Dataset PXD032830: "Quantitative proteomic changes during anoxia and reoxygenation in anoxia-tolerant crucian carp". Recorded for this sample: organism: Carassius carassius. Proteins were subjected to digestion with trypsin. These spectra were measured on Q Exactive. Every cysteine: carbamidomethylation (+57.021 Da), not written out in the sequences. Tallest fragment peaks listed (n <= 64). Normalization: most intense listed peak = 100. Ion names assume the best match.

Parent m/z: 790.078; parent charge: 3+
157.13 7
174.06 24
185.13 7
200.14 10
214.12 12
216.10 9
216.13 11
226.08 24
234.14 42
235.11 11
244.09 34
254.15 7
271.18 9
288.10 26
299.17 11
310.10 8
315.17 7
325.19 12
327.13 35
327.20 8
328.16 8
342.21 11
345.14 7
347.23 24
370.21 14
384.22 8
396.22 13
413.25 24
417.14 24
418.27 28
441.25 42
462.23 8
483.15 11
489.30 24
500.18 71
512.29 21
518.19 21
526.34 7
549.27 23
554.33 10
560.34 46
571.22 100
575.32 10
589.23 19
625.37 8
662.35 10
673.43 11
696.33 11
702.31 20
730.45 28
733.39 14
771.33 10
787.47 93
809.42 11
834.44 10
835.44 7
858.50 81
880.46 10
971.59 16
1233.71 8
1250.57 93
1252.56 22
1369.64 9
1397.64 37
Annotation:
  234.14 y2
  347.23 y3
  418.27 y4
  489.30 y5
  560.34 y6
  673.43 y7
  730.45 y8
  787.47 y9
  858.50 y10
  971.59 y11
  174.06 b1
  288.10 b2
  417.14 b3
  518.19 b4
  589.23 b5
  702.31 b6
  1250.57 b11
  1397.64 b12
  216.13 y2-H2O
  500.18 b4-H2O
  571.22 b5-H2O
  771.33 b7-H2O
  1369.64 a12
  157.13 internal AI-CO
  185.13 internal AI
  200.14 internal AK
  214.12 internal AAA
  216.10 internal NE-CO
  226.08 internal NE-H2O
  235.11 internal SF
  244.09 internal NE
  299.17 internal LAGG
  315.17 internal AKD
  327.13 internal NET-H2O
  327.20 internal IAAA
  345.14 internal NET
  462.23 internal FAKD
Peptide: (+42.01)-MNETAISFAKDFLAGGIAAAISK
Match confidence: confident
Molecular formula: C106H170N26O33S
Calculated monoisotopic mass: 2367.2144 Da
Backbone bonds with an ion: 17 of 22
Order not fixed by the main ion series: S7-D11, S22-K23